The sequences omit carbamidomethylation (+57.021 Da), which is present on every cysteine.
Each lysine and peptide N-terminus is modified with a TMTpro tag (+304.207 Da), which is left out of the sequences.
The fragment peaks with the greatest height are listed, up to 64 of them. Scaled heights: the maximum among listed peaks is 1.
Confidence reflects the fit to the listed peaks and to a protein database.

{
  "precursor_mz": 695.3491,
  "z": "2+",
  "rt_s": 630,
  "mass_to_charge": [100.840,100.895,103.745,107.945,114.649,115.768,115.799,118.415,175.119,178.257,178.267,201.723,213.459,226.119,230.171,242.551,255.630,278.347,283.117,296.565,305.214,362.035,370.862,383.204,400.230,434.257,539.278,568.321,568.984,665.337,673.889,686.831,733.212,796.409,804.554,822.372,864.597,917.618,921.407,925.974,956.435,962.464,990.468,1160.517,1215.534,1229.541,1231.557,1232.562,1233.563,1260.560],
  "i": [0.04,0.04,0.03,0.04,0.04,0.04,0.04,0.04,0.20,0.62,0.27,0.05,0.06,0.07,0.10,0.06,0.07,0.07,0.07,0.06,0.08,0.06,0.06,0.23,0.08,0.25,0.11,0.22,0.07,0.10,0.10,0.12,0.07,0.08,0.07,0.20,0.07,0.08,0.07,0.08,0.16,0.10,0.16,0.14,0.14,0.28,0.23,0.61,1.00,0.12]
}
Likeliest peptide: ECNNPAPQR
Confidence: 99%
Mods: only the fixed ones | Monoisotopic mass: 1388.6791 Da | Protein: Complement component C6 (C6, E9Q6D8) | Position in protein: 588-596 | Organism: Mus musculus | Neutral mass: 1388.684 Da | Residues whose order the peaks leave open: P5-A6, P7-Q8
Labelled peaks: 434.26 is b1, 383.20 is y3-17, 568.32 is y5, 822.37 is b4, 175.12 is y1, 956.44 is y8, 990.47 is b6, 686.83 is parent-17^2, 665.34 is y6-17, 962.46 is a6, 796.41 is y7, 400.23 is y3, 305.21 is cleaved tag

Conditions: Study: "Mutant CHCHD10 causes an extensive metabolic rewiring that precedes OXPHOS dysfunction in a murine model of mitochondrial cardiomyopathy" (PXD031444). Organism(s): Mus musculus. The sample: material: heart. Peptides were produced with trypsin as the protease. MS instrument: Orbitrap Fusion Lumos | fragmentation: HCD.